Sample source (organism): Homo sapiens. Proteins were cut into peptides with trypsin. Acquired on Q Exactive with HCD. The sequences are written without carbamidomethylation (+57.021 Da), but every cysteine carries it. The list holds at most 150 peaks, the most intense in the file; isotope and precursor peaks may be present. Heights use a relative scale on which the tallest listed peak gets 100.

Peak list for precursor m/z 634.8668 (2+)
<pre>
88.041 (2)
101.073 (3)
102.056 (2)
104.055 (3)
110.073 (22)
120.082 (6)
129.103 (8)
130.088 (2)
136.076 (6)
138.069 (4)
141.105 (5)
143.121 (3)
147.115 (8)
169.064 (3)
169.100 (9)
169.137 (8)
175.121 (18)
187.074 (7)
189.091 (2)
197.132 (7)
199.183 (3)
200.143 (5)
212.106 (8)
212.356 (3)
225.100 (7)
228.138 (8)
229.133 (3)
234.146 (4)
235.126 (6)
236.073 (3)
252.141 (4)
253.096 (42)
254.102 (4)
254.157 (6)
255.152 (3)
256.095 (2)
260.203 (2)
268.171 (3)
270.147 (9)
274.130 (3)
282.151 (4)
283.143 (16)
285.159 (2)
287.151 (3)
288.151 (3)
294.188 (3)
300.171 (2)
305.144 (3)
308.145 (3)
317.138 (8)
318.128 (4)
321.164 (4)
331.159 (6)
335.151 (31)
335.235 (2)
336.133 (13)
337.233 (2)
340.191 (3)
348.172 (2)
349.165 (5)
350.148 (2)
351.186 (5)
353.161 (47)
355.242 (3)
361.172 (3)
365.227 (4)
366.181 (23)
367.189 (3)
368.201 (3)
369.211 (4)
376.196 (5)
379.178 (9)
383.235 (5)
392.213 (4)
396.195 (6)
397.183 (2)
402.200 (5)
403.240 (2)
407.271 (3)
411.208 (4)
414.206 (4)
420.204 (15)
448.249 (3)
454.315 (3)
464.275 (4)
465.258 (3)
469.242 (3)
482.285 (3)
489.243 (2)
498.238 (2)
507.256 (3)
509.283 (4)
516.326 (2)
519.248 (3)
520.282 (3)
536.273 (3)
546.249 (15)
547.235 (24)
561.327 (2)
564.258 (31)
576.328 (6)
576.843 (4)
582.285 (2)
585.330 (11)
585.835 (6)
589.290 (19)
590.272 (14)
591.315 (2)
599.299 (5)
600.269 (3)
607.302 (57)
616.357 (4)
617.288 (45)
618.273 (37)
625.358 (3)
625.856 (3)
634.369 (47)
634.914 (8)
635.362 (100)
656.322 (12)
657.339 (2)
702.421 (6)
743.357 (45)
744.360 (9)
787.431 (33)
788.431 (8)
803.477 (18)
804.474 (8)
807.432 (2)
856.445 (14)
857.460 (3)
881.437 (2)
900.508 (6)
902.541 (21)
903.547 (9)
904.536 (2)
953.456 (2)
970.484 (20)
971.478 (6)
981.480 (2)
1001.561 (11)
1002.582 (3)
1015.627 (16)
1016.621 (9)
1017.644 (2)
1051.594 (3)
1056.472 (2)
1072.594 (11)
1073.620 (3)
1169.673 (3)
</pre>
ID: VPATLPELEATK - likely, 75%; something unlisted - long shot, 25%
Ion assignments: 102.056 imm(E), 129.103 y1-H2O, 130.088 y1-NH3, 147.115 y1, 169.137 a2, 197.132 b2, 268.171 b3, 369.211 b4, 448.249 y4, 561.327 y5, 576.328 y11-H2O++, 585.330 y11++, 585.835 y11++ iso1, 787.431 y7, 788.431 y7 iso1, 803.477 b8-H2O, 804.474 b8-H2O iso1, 900.508 y8, 1001.561 y9, 1072.594 y10, 1169.673 y11